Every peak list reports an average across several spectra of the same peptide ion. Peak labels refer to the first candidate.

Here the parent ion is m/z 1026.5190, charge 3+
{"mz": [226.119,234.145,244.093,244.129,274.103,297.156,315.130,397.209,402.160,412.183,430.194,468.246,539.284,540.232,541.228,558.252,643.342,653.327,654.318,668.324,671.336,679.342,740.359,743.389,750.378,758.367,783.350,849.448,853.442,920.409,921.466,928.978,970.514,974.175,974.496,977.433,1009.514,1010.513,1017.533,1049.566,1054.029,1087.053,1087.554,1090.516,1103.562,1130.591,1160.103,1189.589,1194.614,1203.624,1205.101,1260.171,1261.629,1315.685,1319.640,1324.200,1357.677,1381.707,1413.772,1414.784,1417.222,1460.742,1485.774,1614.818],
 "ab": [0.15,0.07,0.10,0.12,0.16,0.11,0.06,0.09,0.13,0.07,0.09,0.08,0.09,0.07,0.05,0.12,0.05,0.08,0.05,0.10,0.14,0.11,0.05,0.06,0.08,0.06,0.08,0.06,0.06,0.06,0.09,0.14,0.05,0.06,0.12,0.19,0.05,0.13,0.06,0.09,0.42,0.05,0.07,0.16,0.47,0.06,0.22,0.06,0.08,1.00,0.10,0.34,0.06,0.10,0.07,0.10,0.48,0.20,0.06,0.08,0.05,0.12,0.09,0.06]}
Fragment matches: {"234.145": "y2", "397.209": "y3", "468.246": "y4", "539.284": "y5", "668.324": "y6", "783.350": "y7", "920.409": "y8", "977.433": "y9", "1090.516": "y10", "1189.589": "y11", "1357.677": "y13", "679.342": "y13²⁺", "1485.774": "y14", "743.389": "y14²⁺", "1614.818": "y15", "974.496": "y27³⁺", "244.129": "b3", "430.194": "b5", "558.252": "b6", "671.336": "b7", "758.367": "b8", "970.514": "b10", "1315.685": "y24-H2O²⁺", "226.119": "b3-H2O", "297.156": "b4-H2O", "412.183": "b5-H2O", "541.228": "b6-NH3", "653.327": "b7-H2O", "740.359": "b8-H2O", "853.442": "b9-H2O", "1261.629": "b24-NH3²⁺", "643.342": "a7", "244.093": "internal-DQ", "274.103": "internal-SAD", "315.130": "internal-ADQ", "402.160": "internal-SADQ"}
Proposed peptides:
- GVSADQISIVSYGK(+58.01)EKPAVLGHDEAAYSK	very strong
PTMs: carboxymethylation on K14 | Elemental formula: C135H213N35O47 | Monoisotopic mass: 3076.5353 Da | Cleavages seen: 20 of 28 | Stretches of unproven order: G1-V2, A4-D5, I9-V10, S11-K14, P17-A18, S28-K29

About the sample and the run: Derived from Escherichia coli. Fragmentation technique: HCD.